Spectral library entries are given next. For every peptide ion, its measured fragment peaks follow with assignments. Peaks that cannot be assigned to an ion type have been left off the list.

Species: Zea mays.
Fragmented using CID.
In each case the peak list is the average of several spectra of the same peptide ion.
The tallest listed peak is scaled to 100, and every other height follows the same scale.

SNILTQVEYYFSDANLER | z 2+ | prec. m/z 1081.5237
[315.161, 41] <b3>;
[428.243, 38] <b4>;
[511.280, 22] <b5-H2O>;
[529.290, 47] <b5>;
[531.285, 26] <y4>;
[602.317, 26] <y5>;
[639.339, 42] <b6-H2O>;
[657.346, 56] <b6>;
[717.345, 30] <y6>;
[728.427, 19] <a7>;
[738.406, 20] <b7-H2O>;
[739.391, 38] <b7-NH3>;
[756.415, 100] <b7>;
[804.372, 77] <y7>;
[885.453, 47] <b8>;
[951.440, 75] <y8>;
[1048.515, 31] <b9>;
[1072.504, 22] <p-H2O++>;
[1073.002, 37] <p-NH3++>;
[1114.501, 54] <y9>;
[1277.564, 26] <y10>;
[1406.605, 29] <y11>
Reliability: 99%